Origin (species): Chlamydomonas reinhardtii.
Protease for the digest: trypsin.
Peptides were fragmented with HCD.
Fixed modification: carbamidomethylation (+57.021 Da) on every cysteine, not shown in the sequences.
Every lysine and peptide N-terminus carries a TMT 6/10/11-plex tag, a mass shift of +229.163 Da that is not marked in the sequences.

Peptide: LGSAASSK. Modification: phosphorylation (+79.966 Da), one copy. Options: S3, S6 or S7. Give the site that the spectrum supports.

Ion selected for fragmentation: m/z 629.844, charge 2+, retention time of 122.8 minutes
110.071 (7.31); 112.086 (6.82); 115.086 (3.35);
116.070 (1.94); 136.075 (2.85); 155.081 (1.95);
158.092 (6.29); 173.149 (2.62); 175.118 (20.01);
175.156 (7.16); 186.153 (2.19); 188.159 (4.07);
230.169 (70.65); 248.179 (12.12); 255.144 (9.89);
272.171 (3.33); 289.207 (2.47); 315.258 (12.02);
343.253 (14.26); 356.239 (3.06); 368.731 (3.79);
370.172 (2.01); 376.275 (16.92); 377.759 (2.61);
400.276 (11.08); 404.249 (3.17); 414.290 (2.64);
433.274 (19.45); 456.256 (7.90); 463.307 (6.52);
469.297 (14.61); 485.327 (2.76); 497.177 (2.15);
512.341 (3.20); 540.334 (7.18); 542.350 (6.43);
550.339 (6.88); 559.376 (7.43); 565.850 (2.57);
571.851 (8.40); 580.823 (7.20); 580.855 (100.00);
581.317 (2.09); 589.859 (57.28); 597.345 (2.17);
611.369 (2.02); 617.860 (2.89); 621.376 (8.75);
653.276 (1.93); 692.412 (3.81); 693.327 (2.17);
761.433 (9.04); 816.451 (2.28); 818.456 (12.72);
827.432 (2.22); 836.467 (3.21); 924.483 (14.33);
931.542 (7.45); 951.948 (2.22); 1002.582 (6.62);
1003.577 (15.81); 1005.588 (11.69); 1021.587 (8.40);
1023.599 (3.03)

So it is S3: LGS[+79.9663]AASSK. Localization to S3 is in line with y3 at 550.339, y4 at 621.376 and y5 at 692.412; localization to S6 is not. What is seen for y2 at 463.307, y3 at 550.339 and y4 at 621.376 fits S3 and does not fit S7.

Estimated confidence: 99%
Matched peaks: 230.169 -> tag ion, 315.258 -> a1, 343.253 -> b1, 376.275 -> y1, 400.276 -> b2, 463.307 -> y2, 469.297 -> b3-H3PO4, 540.334 -> b4-H3PO4, 550.339 -> y3, 580.855 -> precursor-H3PO4²⁺, 611.369 -> b5-H3PO4, 621.376 -> y4, 692.412 -> y5, 761.433 -> y6-H3PO4, 818.456 -> y7-H3PO4